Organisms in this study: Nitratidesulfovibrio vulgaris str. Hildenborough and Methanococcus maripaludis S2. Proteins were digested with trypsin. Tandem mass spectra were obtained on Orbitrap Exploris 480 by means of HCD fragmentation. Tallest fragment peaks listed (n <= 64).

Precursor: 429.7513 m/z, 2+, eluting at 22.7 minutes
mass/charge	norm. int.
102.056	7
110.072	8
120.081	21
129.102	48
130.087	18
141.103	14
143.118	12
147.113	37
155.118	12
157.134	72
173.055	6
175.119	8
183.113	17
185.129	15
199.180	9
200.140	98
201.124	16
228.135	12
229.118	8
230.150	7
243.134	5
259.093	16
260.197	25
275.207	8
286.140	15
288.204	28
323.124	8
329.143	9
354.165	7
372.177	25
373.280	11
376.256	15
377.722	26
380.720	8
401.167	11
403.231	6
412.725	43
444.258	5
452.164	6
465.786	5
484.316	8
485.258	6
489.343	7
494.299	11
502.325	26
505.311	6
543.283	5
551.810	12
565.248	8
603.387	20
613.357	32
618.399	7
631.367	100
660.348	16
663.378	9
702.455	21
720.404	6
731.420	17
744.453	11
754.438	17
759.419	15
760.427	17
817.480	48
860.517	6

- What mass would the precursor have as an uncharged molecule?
  857.488 Da, found by subtracting 1.00728 from the m/z and multiplying the difference by 2.

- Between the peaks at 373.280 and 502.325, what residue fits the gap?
  They sit 129.045 apart, and that matches glutamate (E) (residue mass 129.043).

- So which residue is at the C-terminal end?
  K = lysine.

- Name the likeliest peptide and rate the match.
  #1 NIEEIIK - highly likely, 85%
#2 NIEELLK - less likely, 15%

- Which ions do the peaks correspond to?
  - 102.056: imm. E
- 129.102: y1-H2O
- 130.087: y1-NH3
- 147.113: y1
- 200.140: a2
- 228.135: b2
- 260.197: y2
- 354.165: internal IEE-H2O
- 372.177: internal IEE
- 373.280: y3
- 484.316: y4-H2O
- 485.258: internal IEEI
- 502.325: y4
- 613.357: y5-H2O
- 631.367: y5
- 744.453: y6
Probably co-isolated: ALDGLDVNITKK, 3+, precursor 429.58. Ions: b2 185.129, y2 275.207, y3 376.256, y4 489.343, y5 603.387, y6 702.455, y7 817.480